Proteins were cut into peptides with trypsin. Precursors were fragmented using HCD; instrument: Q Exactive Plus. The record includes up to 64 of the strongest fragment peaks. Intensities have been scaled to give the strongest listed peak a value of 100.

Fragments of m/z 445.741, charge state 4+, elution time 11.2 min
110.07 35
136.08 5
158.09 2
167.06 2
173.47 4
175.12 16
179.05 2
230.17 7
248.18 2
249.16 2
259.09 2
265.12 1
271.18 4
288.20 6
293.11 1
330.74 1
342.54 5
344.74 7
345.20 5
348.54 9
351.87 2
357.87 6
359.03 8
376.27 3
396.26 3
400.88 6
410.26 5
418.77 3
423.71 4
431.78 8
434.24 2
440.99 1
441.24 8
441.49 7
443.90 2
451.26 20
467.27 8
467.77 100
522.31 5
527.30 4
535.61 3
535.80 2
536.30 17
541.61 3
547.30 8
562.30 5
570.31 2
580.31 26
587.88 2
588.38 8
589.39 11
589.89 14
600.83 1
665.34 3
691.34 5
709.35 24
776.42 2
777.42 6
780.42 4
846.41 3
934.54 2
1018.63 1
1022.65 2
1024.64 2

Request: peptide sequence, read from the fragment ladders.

Precursor m/z = 445.741, charge = 4+, neutral mass = 1778.935 Da.

y ladder, starting at 19.018 for water plus a proton, read from the C-terminus:
y1 175.12: +156.10 = R
y2 288.20: +113.08 = L/I
y3 451.26: +163.06 = Y
y4 580.31: +129.05 = E
y5 709.35: +129.04 = E
y6 846.41: +137.06 = H
Interval from the last y ion to the full peptide (MH+): 933.53 = unidentified residues

From these steps alone: <gap 933.53>HEEYLR. Mass does not tell L from I, so L stands for either.

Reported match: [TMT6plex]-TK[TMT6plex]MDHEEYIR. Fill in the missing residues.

Gap 933.53 -> [TMT6plex]-TK[TMT6plex]MD (933.536)
Total: 1778.939 Da calculated, 1778.935 Da from the precursor.

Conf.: 99%
Peak annotations:
467.77	b4 2+
110.07	immonium H
580.31	y4
709.35	y5
451.26	y3
536.30	b5 2+
175.12	y1
441.24	precursor-H2O 4+
441.49	precursor-H2O 4+ isotope
230.17	cleaved tag
344.74	b2 2+
400.88	b6 3+
357.87	b5 3+
288.20	y2
136.08	immonium Y
691.34	y5-H2O
562.30	y4-H2O
410.26	b3 2+
527.30	b5-H2O 2+
423.71	y6 2+
271.18	y2-NH3
665.34	b7 2+
846.41	y6
158.09	y1-NH3
443.90	b7 3+
259.09	internal EE
434.24	y3-NH3
934.54	b4
293.11	internal EY
600.83	b6 2+
265.12	internal EY-CO